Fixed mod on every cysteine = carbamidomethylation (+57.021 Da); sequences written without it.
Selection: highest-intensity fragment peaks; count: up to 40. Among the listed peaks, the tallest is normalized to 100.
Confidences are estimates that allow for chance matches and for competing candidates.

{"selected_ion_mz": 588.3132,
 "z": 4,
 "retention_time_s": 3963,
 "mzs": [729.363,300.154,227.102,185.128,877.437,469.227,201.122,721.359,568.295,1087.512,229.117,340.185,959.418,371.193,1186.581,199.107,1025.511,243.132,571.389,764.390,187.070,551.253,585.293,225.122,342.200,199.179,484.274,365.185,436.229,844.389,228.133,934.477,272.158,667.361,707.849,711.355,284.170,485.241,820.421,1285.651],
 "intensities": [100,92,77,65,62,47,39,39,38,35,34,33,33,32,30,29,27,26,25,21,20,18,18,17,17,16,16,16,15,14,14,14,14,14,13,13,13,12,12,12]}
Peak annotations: 284.170 y2+ +HK | 485.241 y4+ +NS | 729.363 y6+ +PF | 365.185 y6++ | 844.389 y7+ +D | 959.418 y8+ +D | 1087.512 y9+ +K | 1186.581 y10+ +V | 1285.651 y11+ +V | 707.849 y12++ +E | 764.390 y13++ +I | 877.437 y15++ +PE | 585.293 y15+++ | 185.128 b2+ +AI | 371.193 b4+ +AD | 484.274 b5+ +L | 711.355 y6-H2O+ | 1025.511 b19-NH3++ | 187.070 internal AD | 199.107 internal PE-CO | 201.122 internal DL-CO | 225.122 internal EI-H2O | 227.102 internal PE | 229.117 internal DL | 243.132 internal EI | 300.154 internal IAD | 340.185 internal LPE | 342.200 internal DLL | 469.227 internal PEIE | 568.295 internal PEIEV | 667.361 internal PEIEVV
Peptide: AIADLLPEIEVVKDDPFNSHK
Probability: 99%
Mods: none | Chemical formula: C106H168N26O34 | Calculated mass: 2349.2216 Da | Precursor error: +0.9 ppm | Matched intensity: 86% | Backbone bonds with an ion: 14 of 20 | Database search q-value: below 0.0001 | Taxon: Phaeodactylum tricornutum

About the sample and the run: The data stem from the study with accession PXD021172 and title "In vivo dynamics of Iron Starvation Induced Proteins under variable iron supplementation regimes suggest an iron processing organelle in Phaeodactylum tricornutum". Material from Phaeodactylum tricornutum was analysed. Protease for the digest: trypsin. Acquisition was done on Q Exactive Plus.